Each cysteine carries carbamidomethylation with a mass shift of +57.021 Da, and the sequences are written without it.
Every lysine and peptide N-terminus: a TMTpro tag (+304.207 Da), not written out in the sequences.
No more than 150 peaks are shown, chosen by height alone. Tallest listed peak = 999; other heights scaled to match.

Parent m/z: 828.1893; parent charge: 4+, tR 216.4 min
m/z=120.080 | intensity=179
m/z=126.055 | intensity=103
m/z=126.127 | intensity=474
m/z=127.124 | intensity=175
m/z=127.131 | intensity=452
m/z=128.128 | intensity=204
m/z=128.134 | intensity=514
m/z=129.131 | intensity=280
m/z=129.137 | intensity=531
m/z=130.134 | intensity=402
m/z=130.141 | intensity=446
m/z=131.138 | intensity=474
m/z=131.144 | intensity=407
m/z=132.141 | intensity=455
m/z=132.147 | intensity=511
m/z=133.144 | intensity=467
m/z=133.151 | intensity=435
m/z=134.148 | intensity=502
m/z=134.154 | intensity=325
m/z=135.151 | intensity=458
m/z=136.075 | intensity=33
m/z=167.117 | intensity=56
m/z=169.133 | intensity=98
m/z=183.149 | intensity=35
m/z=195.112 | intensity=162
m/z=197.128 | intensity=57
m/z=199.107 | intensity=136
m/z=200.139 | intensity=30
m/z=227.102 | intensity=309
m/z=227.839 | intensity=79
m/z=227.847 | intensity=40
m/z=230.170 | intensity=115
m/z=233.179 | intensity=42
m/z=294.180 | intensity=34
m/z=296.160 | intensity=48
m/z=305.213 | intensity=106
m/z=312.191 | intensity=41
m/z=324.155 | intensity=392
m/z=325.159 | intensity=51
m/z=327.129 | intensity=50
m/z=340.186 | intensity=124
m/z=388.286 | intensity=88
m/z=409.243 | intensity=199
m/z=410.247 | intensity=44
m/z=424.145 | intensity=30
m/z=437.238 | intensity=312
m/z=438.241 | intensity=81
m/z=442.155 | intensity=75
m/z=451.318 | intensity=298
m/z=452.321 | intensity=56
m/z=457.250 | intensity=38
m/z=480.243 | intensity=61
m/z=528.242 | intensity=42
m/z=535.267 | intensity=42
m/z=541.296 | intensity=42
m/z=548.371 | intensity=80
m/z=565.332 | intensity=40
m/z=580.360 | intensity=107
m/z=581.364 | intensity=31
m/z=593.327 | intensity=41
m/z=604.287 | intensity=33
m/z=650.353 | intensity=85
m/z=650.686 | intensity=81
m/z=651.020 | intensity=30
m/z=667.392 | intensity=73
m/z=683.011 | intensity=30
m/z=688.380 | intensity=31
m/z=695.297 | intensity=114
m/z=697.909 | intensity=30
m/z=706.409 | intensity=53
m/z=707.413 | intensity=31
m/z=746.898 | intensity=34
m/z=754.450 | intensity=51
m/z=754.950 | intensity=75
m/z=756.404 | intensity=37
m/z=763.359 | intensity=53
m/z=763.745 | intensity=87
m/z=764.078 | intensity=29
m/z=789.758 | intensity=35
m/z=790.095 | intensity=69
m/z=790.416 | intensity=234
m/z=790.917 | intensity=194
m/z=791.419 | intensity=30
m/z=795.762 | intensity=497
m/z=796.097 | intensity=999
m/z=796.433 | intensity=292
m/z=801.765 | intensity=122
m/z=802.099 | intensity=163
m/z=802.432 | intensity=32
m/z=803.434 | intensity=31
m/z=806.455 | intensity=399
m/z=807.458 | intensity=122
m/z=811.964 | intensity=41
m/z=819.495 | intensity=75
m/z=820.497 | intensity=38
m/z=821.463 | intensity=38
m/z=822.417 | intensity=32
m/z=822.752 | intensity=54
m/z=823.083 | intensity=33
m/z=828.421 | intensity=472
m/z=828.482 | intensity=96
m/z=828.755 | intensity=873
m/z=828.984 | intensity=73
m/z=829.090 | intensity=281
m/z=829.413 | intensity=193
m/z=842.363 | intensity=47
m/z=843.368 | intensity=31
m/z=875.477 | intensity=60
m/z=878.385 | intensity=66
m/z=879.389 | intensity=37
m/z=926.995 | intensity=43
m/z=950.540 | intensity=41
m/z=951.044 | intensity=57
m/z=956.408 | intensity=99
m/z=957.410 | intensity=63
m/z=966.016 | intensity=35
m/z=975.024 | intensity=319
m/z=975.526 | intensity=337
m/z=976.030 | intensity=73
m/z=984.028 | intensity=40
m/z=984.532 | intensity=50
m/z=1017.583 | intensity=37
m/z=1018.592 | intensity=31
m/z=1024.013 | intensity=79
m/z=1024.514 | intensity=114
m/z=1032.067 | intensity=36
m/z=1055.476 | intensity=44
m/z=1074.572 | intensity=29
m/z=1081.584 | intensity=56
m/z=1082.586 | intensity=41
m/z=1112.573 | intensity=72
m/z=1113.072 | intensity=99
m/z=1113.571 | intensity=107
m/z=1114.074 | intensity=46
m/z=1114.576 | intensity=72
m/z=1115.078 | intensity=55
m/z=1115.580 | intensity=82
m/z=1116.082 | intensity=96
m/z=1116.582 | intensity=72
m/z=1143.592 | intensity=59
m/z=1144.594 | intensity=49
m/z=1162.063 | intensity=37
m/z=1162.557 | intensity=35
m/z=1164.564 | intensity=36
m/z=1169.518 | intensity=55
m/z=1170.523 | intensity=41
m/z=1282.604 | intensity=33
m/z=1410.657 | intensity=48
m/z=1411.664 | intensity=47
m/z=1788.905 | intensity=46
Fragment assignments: 451.318 = y1 +K, 580.360 = y2 +E, 667.392 = y3 +S, 1081.584 = y7, 541.296 = y7++, 950.540 = y15++, 535.267 = b2 +DD, 695.297 = b3 +C, 842.363 = b4 +F, 956.408 = b5 +N, 1055.476 = b6 +V, 1169.518 = b7 +N, 1282.604 = b8 +I, 1410.657 = b9 +Q, 821.463 = y5-CH4SO, 1017.583 = y7-CH4SO, 120.080 = imm(F), 305.213 = intact tag, 126.127 = reporter ion, 127.124 = reporter ion, 127.131 = reporter ion, 128.128 = reporter ion, 128.134 = reporter ion, 129.131 = reporter ion, 129.137 = reporter ion, 130.134 = reporter ion, 130.141 = reporter ion, 131.138 = reporter ion, 131.144 = reporter ion, 132.141 = reporter ion, 132.147 = reporter ion, 133.144 = reporter ion, 133.151 = reporter ion, 134.148 = reporter ion, 134.154 = reporter ion, 135.151 = reporter ion, 452.321 = y1 isotope, 581.364 = y2 isotope, 843.368 = b4 isotope, 951.044 = y15++ isotope, 957.410 = b5 isotope, 1018.592 = y7-CH4SO isotope, 1082.586 = y7 isotope, 1170.523 = b7 isotope, 1411.664 = b9 isotope
Interpretation: DDCFNVNIQPPVGELLLPVAM(+15.99)SEK, probability 90%
Modified residues: oxidation on M21
Monoisotopic mass: 3308.7282 Da
Mass error: -0.0 ppm
Matched intensity: 44%
Cleavages seen: 12 of 23
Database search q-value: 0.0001

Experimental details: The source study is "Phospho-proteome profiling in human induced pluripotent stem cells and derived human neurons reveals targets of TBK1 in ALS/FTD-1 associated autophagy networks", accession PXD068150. Sample origin: Homo sapiens. The study identifies TBK1 phosphorylation targets linked to ALS/FTD by comparing isogenic induced pluripotent stem cell lines with different TBK1 genotypes, both as proliferating stem cells and as induced excitatory neurons. Samples were multiplexed with TMTpro 18-plex labels and analysed by phosphoproteomics normalised to protein abundance. Recorded for this sample: method: TMTpro 18-plex, Orbitrap HCD MS2. Protease used: trypsin. Fragmentation: HCD.